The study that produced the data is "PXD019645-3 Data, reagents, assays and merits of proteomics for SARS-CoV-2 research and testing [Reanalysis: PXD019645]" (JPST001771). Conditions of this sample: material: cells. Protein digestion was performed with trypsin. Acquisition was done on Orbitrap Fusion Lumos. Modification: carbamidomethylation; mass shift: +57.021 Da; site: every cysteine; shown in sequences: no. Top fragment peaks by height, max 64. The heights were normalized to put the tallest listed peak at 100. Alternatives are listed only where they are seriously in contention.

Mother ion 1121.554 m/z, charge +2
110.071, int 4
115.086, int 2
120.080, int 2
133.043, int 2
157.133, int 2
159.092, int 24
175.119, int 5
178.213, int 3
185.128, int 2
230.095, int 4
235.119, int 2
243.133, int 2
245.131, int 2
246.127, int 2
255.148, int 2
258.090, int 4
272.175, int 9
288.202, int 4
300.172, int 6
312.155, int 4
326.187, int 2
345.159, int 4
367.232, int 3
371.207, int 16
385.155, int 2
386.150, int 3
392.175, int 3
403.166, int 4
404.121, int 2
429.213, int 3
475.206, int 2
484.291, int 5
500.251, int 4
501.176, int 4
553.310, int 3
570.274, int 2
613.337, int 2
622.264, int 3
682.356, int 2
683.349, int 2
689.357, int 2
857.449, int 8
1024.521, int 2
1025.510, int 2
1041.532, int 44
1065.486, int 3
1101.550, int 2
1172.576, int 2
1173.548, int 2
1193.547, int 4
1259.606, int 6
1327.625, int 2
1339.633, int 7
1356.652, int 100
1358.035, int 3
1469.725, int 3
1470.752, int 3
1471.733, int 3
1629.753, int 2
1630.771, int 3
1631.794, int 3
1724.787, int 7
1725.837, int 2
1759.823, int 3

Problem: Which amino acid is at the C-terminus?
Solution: Arginine, symbol R.

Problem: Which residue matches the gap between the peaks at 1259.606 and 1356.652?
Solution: A difference of 97.046 is observed; it matches proline (P), residue mass 97.053.

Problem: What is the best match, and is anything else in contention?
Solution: AIWIECLPSMPSPAGSQELR
Assignment confidence: 99%
Could also be: -

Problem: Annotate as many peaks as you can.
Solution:
- 1356.652: y13+
- 1041.532: y10+
- 159.092: imm. W
- 371.207: b3+
- 272.175: IW-CO internal
- 857.449: y8+
- 1339.633: y13-NH3+
- 300.172: IW internal
- 1259.606: y12+
- 175.119: y1+
- 484.291: b4+
- 288.202: y2+
- 403.166: IEC internal
- 429.213: WIE internal
- 1469.725: y14+
- 1629.753: y15+
- 185.128: b2+
- 243.133: IE internal
- 613.337: b5+
- 385.155: IEC-H2O internal
- 1172.576: y11+
- 133.043: imm. C(cam)
- 689.357: y6+
- 157.133: a2+